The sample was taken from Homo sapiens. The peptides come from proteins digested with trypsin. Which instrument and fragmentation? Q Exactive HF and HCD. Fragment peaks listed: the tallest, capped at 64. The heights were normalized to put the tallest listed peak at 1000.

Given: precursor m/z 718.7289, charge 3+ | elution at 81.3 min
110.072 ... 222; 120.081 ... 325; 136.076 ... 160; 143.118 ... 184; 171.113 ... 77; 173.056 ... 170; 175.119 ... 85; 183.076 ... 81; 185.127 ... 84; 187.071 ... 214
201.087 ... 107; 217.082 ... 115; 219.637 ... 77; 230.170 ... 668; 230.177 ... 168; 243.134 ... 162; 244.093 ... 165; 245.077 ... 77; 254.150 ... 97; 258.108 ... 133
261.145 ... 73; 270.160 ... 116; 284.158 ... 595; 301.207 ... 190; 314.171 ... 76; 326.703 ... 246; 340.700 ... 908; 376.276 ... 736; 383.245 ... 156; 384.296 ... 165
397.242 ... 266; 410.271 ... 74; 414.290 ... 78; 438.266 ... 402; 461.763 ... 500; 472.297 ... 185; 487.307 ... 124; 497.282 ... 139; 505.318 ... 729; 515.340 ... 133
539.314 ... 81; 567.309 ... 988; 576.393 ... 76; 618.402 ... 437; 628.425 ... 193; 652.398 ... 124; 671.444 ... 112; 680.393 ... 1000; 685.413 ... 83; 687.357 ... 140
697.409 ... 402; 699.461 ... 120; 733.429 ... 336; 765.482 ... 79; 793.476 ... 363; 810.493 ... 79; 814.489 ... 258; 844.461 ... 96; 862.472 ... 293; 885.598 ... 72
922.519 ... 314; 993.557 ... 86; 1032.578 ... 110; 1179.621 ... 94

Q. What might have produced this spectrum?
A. (tmt)-AHELIEAEGIEDIEK(tmt)
Estimated confidence: 0.99

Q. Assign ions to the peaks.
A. 110.07: imm H | 143.12: GI-CO internal | 171.11: GI internal | 183.08: EA-H2O internal | 187.07: EG internal | 201.09: EA internal | 217.08: ED-CO internal | 219.64: b2++ | 230.17: intact tag | 243.13: EL internal | 245.08: ED internal | 258.11: AEG internal | 284.16: b3++ | 301.21: b1 | 314.17: IEA internal | 340.70: b4++ | 376.28: y1 | 397.24: b5++ | 410.27: a2 | 438.27: b2 | 461.76: b6++ | 487.31: y2-H2O | 497.28: b7++ | 505.32: y2 | 539.31: a3 | 567.31: b3 | 618.40: y3 | 652.40: a4 | 680.39: b4 | 733.43: y4 | 765.48: a5 | 793.48: b5 | 844.46: y5-H2O | 862.47: y5 | 922.52: b6 | 993.56: b7 | 1032.58: y7 | 1179.62: b9

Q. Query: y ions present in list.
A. y1, y2, y3, y4, y5 and y7.